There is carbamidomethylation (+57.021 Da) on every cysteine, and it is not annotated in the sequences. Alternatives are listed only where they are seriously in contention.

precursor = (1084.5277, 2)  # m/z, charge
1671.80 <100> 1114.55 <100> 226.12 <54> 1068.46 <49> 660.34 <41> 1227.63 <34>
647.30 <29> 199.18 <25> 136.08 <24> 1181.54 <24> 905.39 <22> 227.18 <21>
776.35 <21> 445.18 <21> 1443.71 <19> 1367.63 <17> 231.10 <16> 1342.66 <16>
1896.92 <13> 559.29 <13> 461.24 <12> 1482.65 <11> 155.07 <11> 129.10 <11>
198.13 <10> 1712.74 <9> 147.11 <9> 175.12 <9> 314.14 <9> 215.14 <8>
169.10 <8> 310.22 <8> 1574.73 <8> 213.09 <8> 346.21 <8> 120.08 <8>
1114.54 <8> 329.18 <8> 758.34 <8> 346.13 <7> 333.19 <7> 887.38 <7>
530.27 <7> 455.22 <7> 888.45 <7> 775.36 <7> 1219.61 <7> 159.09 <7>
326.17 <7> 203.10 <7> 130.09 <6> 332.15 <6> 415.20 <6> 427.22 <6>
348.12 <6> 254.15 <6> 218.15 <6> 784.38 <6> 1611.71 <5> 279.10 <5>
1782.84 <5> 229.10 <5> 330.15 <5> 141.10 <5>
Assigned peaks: 175.12 (y_1), 333.19 (y_3), 559.29 (y_5), 660.34 (y_6), 775.36 (y_7), 888.45 (y_8), 1114.54 (y_10), 1227.63 (y_11), 1342.66 (y_12), 1443.71 (y_13), 1574.73 (y_14), 1671.80 (y_15), 1896.92 (y_17), 758.34 (y_7-NH3), 1782.84 (y_16-NH3), 254.15 (b_3-H2O), 314.14 (int. DTP), 326.17 (int. DLP), 330.15 (int. PMT), 348.12 (int. MTD), 427.22 (int. TDLP), 445.18 (int. PMTD), 455.22 (int. DLPE)
Sequence: ASIPQPMTDLPELDTPESAR
Reliability: 0.99
Cleavages seen: 13 of 19
Peptide ends: one end was not made by the enzyme
Order not shown by the fragments: A1-I3, P4-Q5, P11-E12, P16-E17, S18-A19

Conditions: Source organism: Homo sapiens. The sample: strain: Jurkat clone E6-1; material: cells; medium: RPMI-1640 with 10% FBS. The digestion used trypsin. Spectra from Q Exactive. Peaks come from MaxQuant's processed lists, in which most multiply charged fragments are given as 1+.